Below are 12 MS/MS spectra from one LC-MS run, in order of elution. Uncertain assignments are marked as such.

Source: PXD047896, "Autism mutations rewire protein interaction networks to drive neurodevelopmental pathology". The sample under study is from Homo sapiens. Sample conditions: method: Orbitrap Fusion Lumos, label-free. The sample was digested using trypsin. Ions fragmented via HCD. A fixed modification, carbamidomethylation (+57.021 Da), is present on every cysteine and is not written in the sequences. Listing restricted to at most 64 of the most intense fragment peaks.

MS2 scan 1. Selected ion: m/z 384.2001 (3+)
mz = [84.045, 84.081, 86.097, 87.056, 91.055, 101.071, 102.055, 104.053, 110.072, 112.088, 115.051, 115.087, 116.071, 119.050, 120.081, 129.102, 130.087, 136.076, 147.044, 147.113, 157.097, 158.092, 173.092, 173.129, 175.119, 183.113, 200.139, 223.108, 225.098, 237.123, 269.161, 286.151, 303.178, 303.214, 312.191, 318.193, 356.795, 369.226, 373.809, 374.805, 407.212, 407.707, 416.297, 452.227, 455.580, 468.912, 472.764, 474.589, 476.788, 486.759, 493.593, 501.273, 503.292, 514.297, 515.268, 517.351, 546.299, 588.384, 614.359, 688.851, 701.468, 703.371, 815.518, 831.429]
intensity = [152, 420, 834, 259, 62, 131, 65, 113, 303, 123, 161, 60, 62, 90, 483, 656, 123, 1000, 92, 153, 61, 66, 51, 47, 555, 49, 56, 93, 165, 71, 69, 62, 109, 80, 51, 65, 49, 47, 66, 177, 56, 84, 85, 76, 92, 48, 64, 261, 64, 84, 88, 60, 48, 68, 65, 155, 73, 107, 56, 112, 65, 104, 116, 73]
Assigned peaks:
147.113: y1+
703.371: y6+
831.429: y7+
129.102: y1-H2O+
130.087: y1-NH3+
407.212: y7-H2O++
407.707: y7-NH3++
84.045: imm Q-NH3
84.081: imm K-NH3
101.071: imm Q
112.088: imm R-NH3
136.076: imm Y
Best hit: YGVQADRVDK
Confidence in the match: more likely than not
Likely also present: LSHNIATLKR (3+, m/z 384.90): y1+ 175.119, y2+ 303.214, y3+ 416.297, b4+ 452.227, y5+ 588.384, y6+ 701.468

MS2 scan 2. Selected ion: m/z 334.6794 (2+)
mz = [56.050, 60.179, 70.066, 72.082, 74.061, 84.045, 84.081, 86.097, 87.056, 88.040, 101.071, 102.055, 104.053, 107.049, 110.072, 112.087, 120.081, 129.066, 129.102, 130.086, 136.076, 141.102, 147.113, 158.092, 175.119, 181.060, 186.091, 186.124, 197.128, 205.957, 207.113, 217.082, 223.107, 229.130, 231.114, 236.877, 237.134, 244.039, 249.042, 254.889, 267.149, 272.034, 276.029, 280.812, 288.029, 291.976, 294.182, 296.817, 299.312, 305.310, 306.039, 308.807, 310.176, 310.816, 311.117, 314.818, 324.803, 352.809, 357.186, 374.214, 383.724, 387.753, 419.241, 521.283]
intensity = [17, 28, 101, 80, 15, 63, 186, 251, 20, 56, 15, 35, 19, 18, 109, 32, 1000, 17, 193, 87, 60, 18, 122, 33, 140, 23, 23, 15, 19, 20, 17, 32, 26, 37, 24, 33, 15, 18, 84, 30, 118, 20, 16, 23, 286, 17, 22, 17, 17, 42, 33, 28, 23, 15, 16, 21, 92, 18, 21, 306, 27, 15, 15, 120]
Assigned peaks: -
Best hit: no confident match

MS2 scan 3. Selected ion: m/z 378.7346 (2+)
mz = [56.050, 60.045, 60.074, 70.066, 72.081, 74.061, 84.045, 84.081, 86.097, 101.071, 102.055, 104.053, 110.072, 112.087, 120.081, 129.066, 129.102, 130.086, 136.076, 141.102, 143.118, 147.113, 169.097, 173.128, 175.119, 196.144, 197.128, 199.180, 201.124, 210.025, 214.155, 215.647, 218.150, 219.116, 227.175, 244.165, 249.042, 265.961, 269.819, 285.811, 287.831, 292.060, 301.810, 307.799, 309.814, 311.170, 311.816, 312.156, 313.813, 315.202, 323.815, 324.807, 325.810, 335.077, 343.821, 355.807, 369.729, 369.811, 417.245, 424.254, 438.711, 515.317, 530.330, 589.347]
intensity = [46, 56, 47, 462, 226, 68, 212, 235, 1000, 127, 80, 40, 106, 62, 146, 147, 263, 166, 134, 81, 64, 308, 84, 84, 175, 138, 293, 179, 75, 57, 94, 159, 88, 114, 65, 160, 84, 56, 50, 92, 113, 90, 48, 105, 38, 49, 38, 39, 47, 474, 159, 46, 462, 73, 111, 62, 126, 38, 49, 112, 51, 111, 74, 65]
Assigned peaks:
147.113: y1+
218.150: y2+
315.202: y3+
515.317: y5+
129.102: y1-H2O+
130.086: y1-NH3+
201.124: y2-NH3+
311.170: b3-H2O+
312.156: b3-NH3+
424.254: b4-H2O+
101.071: a1+
214.155: a2+
369.729: parent-H2O++
60.045: imm S
70.066: imm P
84.045: imm Q-NH3
84.081: imm K-NH3
86.097: imm L/I
Best hit: QISLPAK
Confidence in the match: more likely than not

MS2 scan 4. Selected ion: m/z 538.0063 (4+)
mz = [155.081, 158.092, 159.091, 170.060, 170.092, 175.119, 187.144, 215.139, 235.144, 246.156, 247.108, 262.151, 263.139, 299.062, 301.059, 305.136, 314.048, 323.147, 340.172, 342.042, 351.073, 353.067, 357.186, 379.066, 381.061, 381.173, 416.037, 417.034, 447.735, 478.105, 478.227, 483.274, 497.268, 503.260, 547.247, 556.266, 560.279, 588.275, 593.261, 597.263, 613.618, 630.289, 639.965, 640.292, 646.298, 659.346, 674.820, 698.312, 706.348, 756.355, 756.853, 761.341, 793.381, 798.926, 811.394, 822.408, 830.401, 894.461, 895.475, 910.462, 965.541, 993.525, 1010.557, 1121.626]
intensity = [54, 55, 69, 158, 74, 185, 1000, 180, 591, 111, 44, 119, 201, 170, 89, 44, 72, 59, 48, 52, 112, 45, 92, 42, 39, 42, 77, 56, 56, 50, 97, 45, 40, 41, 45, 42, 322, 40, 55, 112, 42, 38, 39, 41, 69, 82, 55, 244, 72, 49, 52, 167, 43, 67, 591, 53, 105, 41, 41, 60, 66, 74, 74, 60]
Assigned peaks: -
Best hit: unidentified

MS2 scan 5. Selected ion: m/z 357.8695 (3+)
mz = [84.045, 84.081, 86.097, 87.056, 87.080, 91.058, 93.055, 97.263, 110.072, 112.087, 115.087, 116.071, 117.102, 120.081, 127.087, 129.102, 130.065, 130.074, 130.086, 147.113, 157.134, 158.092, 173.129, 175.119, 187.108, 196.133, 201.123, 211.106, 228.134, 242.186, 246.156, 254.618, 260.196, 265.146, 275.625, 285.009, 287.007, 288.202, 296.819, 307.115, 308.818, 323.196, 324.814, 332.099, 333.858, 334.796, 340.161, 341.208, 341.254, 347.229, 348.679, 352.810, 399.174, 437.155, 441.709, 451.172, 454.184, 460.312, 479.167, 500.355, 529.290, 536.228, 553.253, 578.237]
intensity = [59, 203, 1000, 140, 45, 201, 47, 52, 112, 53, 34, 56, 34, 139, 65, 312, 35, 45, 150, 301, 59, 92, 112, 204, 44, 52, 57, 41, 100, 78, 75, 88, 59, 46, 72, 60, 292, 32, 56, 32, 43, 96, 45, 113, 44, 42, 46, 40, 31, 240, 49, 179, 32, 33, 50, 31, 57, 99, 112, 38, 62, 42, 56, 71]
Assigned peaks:
147.113: y1+
260.196: y2+
347.229: y3+
460.312: y4+
129.102: y1-H2O+
130.086: y1-NH3+
242.186: y2-H2O+
87.056: a1+
399.174: internal-GGHF
84.081: imm K-NH3
86.097: imm L/I
110.072: imm H
120.081: imm F
Best hit: NGGHFVISIK
Confidence in the match: highly likely
Elemental formula: C49H78N14O13
Calculated mass: 1070.5873 Da
Cleavages seen: 4 of 9
Order taken from the database: N1-V6

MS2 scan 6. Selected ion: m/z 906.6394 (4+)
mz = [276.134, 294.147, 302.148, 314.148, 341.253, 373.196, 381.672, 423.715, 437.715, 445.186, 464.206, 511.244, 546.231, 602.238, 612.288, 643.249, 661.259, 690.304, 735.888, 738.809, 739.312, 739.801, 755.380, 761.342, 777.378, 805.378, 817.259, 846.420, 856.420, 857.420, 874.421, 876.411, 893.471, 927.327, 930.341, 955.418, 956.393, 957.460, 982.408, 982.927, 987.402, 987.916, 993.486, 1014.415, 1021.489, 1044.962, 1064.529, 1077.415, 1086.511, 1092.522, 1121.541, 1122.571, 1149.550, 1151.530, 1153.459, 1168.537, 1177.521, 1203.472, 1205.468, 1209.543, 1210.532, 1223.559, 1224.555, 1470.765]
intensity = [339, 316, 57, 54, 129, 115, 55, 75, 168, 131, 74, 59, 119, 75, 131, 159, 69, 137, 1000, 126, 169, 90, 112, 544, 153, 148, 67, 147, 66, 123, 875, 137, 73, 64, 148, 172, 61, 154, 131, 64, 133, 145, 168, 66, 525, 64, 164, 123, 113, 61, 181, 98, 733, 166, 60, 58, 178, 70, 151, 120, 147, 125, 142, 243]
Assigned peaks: -
Best hit: unknown

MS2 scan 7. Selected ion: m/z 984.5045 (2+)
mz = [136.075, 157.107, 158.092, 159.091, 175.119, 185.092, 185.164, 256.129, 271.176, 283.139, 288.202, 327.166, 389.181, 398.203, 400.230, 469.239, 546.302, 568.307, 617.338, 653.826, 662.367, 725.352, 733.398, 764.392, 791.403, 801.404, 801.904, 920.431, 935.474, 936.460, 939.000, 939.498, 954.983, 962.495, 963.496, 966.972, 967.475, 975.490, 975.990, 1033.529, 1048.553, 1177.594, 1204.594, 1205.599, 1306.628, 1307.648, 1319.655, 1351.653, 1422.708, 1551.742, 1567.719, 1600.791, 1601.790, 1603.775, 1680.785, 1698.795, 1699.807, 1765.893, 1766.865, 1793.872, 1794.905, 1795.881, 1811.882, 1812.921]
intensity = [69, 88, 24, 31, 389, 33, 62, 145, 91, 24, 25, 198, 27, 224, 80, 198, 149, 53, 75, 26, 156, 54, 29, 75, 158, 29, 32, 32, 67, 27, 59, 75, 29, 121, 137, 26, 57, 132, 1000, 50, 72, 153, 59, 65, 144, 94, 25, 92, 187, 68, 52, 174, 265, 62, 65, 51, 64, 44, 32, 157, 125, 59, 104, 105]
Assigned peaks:
175.119: y1+
288.202: y2+
662.367: y5+
791.403: y6+
1033.529: y8+
1204.594: y10+
1351.653: y11+
1422.708: y12+
1551.742: y13+
1698.795: y14+
1811.882: y15+
546.302: b4+
617.338: b5+
935.474: b8+
1048.553: b9+
1177.594: b10+
1306.628: b11+
653.826: b11++
1567.719: b13+
1680.785: b14+
1793.872: b15+
157.107: y1-H2O+
158.092: y1-NH3+
271.176: y2-NH3+
400.230: b3-NH3+
1765.893: a15+
975.490: parent-H2O++
975.990: parent-NH3++
1205.599: y10+ isotope
1699.807: y14+ isotope
Best hit: RLFEAFGNIEECTILR
Confidence in the match: almost certain
Elemental formula: C87H138N24O26S
Calculated mass: 1966.9935 Da
Cleavages seen: 13 of 15
Order taken from the database: G7-N8, C12-T13

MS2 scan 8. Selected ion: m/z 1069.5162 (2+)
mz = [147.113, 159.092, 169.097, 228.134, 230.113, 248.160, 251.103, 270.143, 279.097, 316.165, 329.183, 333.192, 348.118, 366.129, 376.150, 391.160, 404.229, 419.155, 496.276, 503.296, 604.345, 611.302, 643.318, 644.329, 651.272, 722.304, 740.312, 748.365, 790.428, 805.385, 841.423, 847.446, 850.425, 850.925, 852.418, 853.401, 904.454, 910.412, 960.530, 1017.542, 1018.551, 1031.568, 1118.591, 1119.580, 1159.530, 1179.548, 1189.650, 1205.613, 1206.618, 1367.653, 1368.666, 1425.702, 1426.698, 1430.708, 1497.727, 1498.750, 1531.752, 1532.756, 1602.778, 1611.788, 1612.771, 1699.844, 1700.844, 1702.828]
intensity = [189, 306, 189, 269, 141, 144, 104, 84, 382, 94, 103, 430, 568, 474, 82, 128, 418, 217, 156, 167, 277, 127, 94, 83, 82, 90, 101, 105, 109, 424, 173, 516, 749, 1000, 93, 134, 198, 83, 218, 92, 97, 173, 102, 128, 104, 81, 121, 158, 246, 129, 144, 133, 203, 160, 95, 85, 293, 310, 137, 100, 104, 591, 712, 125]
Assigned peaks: -
Best hit: no reliable match

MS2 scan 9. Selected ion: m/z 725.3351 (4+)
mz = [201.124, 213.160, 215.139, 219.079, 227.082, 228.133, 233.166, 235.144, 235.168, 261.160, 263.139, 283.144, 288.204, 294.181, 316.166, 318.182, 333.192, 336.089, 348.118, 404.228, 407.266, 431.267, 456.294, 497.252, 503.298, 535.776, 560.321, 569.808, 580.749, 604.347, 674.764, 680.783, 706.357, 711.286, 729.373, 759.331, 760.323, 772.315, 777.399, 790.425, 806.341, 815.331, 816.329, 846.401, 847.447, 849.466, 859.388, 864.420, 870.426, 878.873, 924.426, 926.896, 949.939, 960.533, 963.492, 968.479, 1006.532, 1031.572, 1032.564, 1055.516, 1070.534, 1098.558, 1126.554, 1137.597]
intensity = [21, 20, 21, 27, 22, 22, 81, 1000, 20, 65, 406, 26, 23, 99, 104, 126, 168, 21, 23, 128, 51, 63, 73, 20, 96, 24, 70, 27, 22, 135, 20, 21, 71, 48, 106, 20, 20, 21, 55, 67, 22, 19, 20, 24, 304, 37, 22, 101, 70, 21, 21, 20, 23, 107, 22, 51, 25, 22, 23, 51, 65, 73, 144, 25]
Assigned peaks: -
Best hit: no confident match

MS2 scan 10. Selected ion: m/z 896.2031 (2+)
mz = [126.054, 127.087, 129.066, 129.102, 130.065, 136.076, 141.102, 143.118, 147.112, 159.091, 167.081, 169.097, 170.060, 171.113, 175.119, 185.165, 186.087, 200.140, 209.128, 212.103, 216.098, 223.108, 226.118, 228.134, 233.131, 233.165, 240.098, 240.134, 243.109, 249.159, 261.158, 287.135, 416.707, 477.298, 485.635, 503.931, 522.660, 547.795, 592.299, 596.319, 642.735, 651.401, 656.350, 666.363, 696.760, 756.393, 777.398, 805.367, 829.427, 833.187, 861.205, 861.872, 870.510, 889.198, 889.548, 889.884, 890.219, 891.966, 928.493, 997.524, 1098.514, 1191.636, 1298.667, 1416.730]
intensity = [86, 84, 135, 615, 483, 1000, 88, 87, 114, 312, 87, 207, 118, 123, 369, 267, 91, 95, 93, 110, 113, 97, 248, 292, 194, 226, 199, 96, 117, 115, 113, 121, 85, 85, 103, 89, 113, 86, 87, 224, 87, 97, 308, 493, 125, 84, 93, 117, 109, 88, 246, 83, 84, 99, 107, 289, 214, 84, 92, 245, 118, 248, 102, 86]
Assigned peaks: -
Best hit: none found

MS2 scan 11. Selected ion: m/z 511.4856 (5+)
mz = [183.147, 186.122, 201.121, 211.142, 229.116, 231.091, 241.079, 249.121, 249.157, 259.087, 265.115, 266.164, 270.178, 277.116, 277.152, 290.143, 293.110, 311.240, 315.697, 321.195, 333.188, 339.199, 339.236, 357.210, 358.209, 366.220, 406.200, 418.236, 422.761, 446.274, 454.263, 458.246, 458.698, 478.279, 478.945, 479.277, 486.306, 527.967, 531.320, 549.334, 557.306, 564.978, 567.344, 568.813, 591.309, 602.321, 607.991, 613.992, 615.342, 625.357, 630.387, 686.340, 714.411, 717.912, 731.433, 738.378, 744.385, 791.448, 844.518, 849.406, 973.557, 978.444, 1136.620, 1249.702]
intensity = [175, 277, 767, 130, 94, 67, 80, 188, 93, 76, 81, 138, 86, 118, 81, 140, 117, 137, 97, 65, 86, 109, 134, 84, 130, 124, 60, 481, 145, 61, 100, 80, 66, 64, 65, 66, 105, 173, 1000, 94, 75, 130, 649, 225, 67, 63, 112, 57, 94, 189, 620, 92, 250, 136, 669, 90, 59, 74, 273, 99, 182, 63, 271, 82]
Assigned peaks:
290.143: y2+
418.236: y3+
531.320: y4+
266.164: y4++
630.387: y5+
315.697: y5++
731.433: y6+
366.220: y6++
844.518: y7+
422.761: y7++
973.557: y8+
1136.620: y9+
568.813: y9++
1249.702: y10+
625.357: y10++
717.912: y12++
478.945: y12+++
791.448: y13++
527.967: y13+++
613.992: y15+++
229.116: b2+
357.210: b3+
454.263: b4+
567.344: b5+
714.411: b6+
478.279: y8-H2O++
339.199: b3-H2O+
549.334: b5-H2O+
201.121: a2+
183.147: internal-PL-CO
186.122: internal-GK
211.142: internal-PL
249.121: internal-FE-CO
249.157: internal-IY-CO
265.115: internal-YE-CO
277.116: internal-FE
277.152: internal-IY
293.110: internal-YE
333.188: internal-FGK
339.236: internal-LKP
358.209: internal-PLF
446.274: internal-FGKI
479.277: y12+++ isotope
Best hit: DLKPLFEEFGKIYELTVLKDR
Confidence in the match: almost certain
Elemental formula: C120H189N27O34
Calculated mass: 2552.3890 Da
Cleavages seen: 16 of 20
Order taken from the database: D1-L2, G10-K11, D20-R21

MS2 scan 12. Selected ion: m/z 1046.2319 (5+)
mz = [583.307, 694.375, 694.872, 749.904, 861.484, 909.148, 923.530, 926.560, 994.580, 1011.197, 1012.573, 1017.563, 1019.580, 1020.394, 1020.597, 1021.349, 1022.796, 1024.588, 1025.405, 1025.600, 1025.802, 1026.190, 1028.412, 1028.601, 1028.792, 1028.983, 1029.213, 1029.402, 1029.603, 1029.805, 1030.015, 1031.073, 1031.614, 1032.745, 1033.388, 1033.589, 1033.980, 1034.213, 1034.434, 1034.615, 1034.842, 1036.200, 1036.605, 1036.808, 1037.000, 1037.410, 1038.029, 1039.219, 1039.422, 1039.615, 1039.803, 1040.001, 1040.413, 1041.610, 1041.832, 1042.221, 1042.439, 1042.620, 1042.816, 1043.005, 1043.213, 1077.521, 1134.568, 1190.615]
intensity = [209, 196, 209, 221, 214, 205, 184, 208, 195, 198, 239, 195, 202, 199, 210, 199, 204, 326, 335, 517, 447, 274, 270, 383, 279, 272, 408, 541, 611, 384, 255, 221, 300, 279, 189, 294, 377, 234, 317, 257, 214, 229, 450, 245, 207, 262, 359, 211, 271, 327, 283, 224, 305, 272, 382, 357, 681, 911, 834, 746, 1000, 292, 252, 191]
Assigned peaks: -
Best hit: no peptide assigned